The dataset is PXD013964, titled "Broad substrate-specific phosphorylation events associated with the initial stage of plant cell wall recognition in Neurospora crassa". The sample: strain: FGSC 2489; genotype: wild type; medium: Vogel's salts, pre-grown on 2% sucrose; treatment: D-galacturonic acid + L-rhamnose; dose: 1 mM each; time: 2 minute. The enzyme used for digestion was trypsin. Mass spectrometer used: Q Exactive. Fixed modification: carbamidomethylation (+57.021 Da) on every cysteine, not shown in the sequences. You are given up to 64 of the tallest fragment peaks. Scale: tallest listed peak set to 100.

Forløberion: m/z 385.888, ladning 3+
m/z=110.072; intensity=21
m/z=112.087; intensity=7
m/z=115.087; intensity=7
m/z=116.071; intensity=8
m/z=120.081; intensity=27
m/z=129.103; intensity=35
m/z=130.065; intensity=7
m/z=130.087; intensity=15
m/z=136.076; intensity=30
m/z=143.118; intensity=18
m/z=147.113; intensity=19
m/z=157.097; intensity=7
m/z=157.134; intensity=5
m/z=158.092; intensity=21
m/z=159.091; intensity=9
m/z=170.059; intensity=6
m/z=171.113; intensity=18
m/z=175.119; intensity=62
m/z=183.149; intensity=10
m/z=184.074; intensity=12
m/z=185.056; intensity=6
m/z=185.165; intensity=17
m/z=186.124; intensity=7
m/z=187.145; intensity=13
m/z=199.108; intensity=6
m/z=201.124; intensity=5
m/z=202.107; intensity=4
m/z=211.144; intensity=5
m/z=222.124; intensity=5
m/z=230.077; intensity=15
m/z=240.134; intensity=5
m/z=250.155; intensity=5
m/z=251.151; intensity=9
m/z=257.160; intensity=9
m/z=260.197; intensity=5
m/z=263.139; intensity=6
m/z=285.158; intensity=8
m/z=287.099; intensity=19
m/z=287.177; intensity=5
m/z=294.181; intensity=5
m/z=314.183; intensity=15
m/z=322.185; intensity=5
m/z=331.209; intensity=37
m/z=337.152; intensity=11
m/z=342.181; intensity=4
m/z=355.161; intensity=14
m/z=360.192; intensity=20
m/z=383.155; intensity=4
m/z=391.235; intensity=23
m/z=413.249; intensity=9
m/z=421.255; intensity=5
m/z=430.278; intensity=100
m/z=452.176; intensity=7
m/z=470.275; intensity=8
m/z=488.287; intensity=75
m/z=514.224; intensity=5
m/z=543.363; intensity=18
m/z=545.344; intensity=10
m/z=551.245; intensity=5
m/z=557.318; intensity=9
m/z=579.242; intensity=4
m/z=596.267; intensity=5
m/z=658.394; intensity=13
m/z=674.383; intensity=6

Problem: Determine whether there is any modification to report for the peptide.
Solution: No, nothing to report.

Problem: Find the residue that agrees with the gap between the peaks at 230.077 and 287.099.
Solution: It works out to 57.022, which fits glycine (G) (residue mass 57.021).

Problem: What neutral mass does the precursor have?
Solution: 1154.642 Da [(m/z − 1.00728) × 3].

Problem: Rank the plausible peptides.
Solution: DNGLNVIVGVR (0.99)

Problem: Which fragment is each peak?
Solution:
m/z 175.119: y1
m/z 331.209: y3
m/z 430.278: y4
m/z 543.363: y5
m/z 230.077: b2
m/z 287.099: b3
m/z 514.224: b5
m/z 158.092: y1-NH3
m/z 257.160: y2-NH3
m/z 314.183: y3-NH3
m/z 413.249: y4-NH3
m/z 383.155: b4-NH3
m/z 596.267: b6-NH3
m/z 285.158: internal NGL
m/z 112.087: imm R-NH3